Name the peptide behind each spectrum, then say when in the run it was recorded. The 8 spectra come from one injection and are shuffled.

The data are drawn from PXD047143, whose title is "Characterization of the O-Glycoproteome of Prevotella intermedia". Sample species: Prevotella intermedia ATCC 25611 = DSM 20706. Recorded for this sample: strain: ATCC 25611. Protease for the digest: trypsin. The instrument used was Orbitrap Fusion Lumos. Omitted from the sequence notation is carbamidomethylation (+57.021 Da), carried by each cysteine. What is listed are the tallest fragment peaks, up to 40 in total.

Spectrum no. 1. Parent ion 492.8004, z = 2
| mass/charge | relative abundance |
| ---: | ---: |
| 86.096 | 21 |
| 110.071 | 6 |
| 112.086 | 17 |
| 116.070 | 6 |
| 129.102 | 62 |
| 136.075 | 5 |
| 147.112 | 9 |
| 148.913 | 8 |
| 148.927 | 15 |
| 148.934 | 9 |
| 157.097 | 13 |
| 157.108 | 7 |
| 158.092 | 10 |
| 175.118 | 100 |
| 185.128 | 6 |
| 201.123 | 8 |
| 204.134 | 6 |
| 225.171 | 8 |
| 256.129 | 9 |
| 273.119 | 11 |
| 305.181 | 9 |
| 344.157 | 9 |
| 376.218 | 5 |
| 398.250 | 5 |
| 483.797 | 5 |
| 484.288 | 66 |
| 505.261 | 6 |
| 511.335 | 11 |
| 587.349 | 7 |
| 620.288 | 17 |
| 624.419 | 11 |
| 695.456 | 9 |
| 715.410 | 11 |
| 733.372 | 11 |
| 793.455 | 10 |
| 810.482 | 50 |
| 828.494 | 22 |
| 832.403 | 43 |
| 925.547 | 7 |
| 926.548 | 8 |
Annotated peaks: 86.096 (immonium L/I), 112.086 (immonium R-NH3), 157.108 (y(1)-H2O), 158.092 (y(1)-NH3), 175.118 (y(1)), 185.128 (internal-IA), 273.119 (y(2)-NH3), 344.157 (y(3)-NH3), 398.250 (b(3)), 483.797 (parent-H2O++), 484.288 (parent-NH3++), 511.335 (b(4)), 587.349 (y(5)), 624.419 (b(5)), 695.456 (b(6)), 715.410 (y(6)), 793.455 (b(7)-NH3), 810.482 (b(7)), 828.494 (y(7))
First choice: RLQLIADR
ID confidence: very strong
tR = 27.3 min

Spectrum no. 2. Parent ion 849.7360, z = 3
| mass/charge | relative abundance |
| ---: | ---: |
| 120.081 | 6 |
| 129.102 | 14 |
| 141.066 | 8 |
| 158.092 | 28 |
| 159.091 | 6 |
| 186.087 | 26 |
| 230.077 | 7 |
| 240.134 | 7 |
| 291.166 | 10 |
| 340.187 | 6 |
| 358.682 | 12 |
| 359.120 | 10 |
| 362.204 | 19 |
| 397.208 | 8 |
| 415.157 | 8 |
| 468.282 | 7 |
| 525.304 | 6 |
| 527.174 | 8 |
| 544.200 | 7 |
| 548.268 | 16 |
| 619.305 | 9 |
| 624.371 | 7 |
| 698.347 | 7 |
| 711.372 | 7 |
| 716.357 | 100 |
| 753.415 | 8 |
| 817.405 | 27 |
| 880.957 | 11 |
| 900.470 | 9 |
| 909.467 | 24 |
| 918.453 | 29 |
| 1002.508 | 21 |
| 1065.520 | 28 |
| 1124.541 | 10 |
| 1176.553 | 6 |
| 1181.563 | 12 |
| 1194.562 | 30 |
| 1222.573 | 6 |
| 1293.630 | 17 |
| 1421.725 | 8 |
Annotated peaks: 120.081 (immonium F), 129.102 (y(1)-H2O), 158.092 (a(2)), 159.091 (immonium W), 186.087 (b(2)), 230.077 (internal-ND), 291.166 (y(3)), 340.187 (internal-PLE), 358.682 (y(8)++), 359.120 (internal-NDE), 362.204 (y(4)), 397.208 (internal-GPLE), 415.157 (b(4)), 468.282 (internal-PLEK), 527.174 (b(5)-NH3), 544.200 (b(5)), 548.268 (y(6)), 619.305 (y(7)), 698.347 (y(8)-H2O), 711.372 (y(14)++), 716.357 (y(8)), 817.405 (y(9)), 880.957 (y(17)++), 900.470 (y(18)-H2O++), 909.467 (y(18)++), 918.453 (y(10)), 1002.508 (y(19)++), 1065.520 (y(11)), 1124.541 (y(21)++), 1176.553 (y(12)-H2O), 1181.563 (y(22)++), 1194.562 (y(12)), 1293.630 (y(13)), 1421.725 (y(14))
First choice: NANDEWGPLEKVEFTTPAGEAGSK
ID confidence: very strong
tR = 43.4 min

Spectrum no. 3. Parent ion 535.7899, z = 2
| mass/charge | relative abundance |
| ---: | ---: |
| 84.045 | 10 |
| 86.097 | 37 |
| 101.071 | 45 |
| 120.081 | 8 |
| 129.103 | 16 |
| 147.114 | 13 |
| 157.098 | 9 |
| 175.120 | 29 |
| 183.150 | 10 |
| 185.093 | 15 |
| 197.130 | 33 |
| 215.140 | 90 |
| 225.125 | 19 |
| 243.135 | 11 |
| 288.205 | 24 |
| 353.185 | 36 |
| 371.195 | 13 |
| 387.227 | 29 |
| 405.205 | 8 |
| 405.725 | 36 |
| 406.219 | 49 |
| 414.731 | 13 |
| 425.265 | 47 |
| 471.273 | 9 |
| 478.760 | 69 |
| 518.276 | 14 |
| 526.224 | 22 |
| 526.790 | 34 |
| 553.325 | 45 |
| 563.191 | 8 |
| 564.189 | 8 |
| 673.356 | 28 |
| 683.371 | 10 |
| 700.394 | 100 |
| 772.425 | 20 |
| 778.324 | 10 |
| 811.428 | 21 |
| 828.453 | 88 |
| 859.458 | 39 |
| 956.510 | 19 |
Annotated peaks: 84.045 (immonium E-H2O), 86.097 (immonium L/I), 101.071 (immonium Q), 120.081 (immonium F), 175.120 (y(1)), 215.140 (a(2)), 225.125 (b(2)-H2O), 243.135 (b(2)), 288.205 (y(2)), 353.185 (b(3)-H2O), 371.195 (b(3)), 406.219 (y(6)-NH3++), 414.731 (y(6)++), 425.265 (y(3)), 471.273 (y(7)++), 526.790 (parent-H2O++), 553.325 (y(4)), 683.371 (y(5)-NH3), 700.394 (y(5)), 811.428 (y(6)-NH3), 828.453 (y(6))
First choice: EIQFQHLR
ID confidence: very strong
tR = 27.6 min

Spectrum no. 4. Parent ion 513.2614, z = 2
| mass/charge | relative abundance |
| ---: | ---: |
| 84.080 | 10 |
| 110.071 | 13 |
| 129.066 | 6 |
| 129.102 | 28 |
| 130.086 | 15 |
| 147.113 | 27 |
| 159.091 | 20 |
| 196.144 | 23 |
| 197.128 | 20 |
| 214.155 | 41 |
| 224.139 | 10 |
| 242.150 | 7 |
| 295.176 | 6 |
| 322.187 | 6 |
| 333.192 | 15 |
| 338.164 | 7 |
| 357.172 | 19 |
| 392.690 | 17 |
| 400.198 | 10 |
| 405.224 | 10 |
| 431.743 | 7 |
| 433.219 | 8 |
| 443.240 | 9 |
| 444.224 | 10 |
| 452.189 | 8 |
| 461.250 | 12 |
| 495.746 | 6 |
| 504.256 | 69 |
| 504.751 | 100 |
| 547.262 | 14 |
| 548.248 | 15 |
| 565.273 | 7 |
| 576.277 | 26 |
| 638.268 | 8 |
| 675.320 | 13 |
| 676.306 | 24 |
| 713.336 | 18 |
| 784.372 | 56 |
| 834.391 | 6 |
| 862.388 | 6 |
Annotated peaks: 84.080 (immonium K-NH3), 110.071 (immonium H), 129.102 (y(1)-H2O), 130.086 (y(1)-NH3), 147.113 (y(1)), 159.091 (immonium W), 214.155 (a(2)), 224.139 (b(2)-H2O), 242.150 (b(2)), 295.176 (b(3)-H2O), 322.187 (internal-IAH), 333.192 (y(2)), 338.164 (b(6)-H2O++), 357.172 (y(5)++), 392.690 (y(6)++), 433.219 (b(4)-NH3), 443.240 (y(3)-H2O), 444.224 (y(3)-NH3), 452.189 (internal-AHDQ), 461.250 (y(3)), 504.256 (parent-H2O++), 504.751 (parent-NH3++), 547.262 (b(5)-H2O), 548.248 (b(5)-NH3), 565.273 (b(5)), 576.277 (y(4)), 675.320 (b(6)-H2O), 676.306 (b(6)-NH3), 713.336 (y(5)), 784.372 (y(6)), 862.388 (b(7)-NH3)
First choice: QIAHDQWK
ID confidence: very strong
tR = 21.5 min

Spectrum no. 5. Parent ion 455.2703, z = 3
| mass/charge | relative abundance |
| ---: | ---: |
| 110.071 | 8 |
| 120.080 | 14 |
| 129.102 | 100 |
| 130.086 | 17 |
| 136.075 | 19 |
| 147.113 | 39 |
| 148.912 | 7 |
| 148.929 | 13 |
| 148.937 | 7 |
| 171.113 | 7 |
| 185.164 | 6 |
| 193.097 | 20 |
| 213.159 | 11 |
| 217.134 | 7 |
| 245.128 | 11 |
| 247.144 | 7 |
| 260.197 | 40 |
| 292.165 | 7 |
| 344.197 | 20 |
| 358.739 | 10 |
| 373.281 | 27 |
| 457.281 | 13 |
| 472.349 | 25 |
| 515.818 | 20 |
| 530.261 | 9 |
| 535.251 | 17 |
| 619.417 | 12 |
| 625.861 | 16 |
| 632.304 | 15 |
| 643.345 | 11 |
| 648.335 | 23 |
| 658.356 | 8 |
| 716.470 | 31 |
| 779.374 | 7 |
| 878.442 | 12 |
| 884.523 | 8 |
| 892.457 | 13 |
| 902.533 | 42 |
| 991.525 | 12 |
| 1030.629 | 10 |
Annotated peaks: 120.080 (immonium F), 129.102 (y(1)-H2O), 130.086 (y(1)-NH3), 136.075 (immonium Y), 147.113 (y(1)), 171.113 (b(2)), 185.164 (internal-VI-CO), 213.159 (internal-VI), 217.134 (internal-PF-CO), 245.128 (internal-PF), 247.144 (internal-FV), 260.197 (y(2)), 292.165 (internal-YK), 344.197 (internal-PFV), 358.739 (y(6)++), 373.281 (y(3)), 457.281 (internal-PFVI), 472.349 (y(4)), 515.818 (y(9)++), 619.417 (y(5)), 625.861 (y(11)++), 648.335 (b(6)), 716.470 (y(6)), 884.523 (y(8)-H2O), 892.457 (b(8)), 902.533 (y(8)), 991.525 (b(9)), 1030.629 (y(9))
First choice: IGYKGEPFVILK
ID confidence: very strong
tR = 38.6 min

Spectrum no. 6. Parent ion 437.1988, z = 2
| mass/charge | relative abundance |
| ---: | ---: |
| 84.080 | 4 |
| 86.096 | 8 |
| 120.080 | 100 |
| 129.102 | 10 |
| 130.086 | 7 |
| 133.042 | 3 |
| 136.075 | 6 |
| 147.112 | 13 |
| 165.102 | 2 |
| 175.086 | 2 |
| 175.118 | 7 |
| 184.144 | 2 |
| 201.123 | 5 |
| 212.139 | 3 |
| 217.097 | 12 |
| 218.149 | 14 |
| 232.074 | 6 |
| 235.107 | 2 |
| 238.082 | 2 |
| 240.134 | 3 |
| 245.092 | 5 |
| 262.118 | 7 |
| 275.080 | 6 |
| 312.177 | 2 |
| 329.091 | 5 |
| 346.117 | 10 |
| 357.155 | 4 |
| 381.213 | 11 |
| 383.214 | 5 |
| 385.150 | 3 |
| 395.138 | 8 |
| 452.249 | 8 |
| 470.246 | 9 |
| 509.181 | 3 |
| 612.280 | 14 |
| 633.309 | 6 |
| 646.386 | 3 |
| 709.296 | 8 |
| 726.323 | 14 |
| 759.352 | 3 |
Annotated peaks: 84.080 (immonium K-NH3), 120.080 (immonium F), 129.102 (y(1)-H2O), 130.086 (y(1)-NH3), 133.042 (immonium C(cam)), 136.075 (immonium Y), 147.112 (y(1)), 201.123 (y(2)-NH3), 218.149 (y(2)), 232.074 (internal-CA), 235.107 (internal-AY), 245.092 (b(2)-NH3), 262.118 (b(2)), 275.080 (internal-NC), 346.117 (internal-NCA), 381.213 (y(3)), 395.138 (internal-CAY), 452.249 (y(4)), 509.181 (internal-NCAY), 612.280 (y(5)), 709.296 (y(6)-NH3), 726.323 (y(6))
First choice: FNCAYAK
ID confidence: very strong
tR = 22.6 min

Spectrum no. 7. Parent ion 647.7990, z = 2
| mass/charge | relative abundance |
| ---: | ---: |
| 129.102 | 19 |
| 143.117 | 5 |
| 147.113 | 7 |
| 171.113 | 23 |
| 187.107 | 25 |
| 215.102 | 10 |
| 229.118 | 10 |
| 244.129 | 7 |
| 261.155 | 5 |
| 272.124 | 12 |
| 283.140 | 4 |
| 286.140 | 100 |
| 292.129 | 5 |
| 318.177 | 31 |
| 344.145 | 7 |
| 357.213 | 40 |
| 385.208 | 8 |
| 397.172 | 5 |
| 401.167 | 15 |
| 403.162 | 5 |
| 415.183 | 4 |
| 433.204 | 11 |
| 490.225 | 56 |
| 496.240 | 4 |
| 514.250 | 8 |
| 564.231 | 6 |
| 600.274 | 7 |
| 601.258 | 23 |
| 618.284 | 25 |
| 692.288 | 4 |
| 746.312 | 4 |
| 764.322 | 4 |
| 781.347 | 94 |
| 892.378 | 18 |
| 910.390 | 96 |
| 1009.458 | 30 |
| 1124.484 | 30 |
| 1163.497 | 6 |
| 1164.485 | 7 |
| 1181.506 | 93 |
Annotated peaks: 129.102 (y(1)-H2O), 143.117 (a(2)), 147.113 (y(1)), 171.113 (b(2)), 187.107 (internal-DV-CO), 215.102 (internal-DV), 229.118 (internal-VE), 244.129 (y(2)-NH3), 261.155 (y(2)), 272.124 (internal-GDV), 286.140 (b(3)), 292.129 (internal-YQ), 318.177 (y(3)), 344.145 (internal-DVE), 357.213 (a(4)), 385.208 (b(4)), 401.167 (internal-GDVE), 433.204 (y(4)), 490.225 (y(5)), 496.240 (b(5)-H2O), 514.250 (b(5)), 600.274 (y(6)-H2O), 601.258 (y(6)-NH3), 618.284 (y(6)), 764.322 (y(7)-NH3), 781.347 (y(7)), 892.378 (y(8)-H2O), 910.390 (y(8)), 1009.458 (y(9)), 1124.484 (y(10)), 1163.497 (y(11)-H2O), 1164.485 (y(11)-NH3), 1181.506 (y(11))
First choice: IGDVEYQGDGNK
ID confidence: very strong
tR = 25.1 min

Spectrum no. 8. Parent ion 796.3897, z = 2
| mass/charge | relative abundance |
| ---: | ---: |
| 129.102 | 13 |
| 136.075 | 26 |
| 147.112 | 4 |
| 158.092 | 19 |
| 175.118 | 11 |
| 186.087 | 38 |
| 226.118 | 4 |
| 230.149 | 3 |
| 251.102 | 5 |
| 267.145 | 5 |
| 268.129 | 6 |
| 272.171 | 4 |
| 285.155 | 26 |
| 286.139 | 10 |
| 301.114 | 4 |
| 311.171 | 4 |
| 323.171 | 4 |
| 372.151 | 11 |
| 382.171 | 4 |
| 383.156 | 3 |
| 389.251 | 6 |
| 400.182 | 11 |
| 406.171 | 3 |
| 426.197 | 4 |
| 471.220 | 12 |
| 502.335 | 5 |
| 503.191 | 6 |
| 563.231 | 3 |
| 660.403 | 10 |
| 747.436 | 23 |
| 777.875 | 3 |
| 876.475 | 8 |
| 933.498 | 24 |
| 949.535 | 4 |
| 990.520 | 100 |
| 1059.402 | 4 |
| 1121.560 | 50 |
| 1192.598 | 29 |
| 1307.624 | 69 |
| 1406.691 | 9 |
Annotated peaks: 158.092 (a(2)), 175.118 (y(1)), 186.087 (b(2)), 267.145 (b(3)-H2O), 268.129 (b(3)-NH3), 285.155 (b(3)), 286.139 (internal-AVD), 382.171 (b(4)-H2O), 383.156 (b(4)-NH3), 389.251 (y(3)), 400.182 (b(4)), 471.220 (b(5)), 502.335 (y(4)), 660.403 (y(6)), 747.436 (y(7)), 876.475 (y(8)), 933.498 (y(9)), 990.520 (y(10)), 1121.560 (y(11)), 1192.598 (y(12)), 1307.624 (y(13)), 1406.691 (y(14))
First choice: NAVDAMGGESGTITLR
ID confidence: very strong
tR = 37.8 min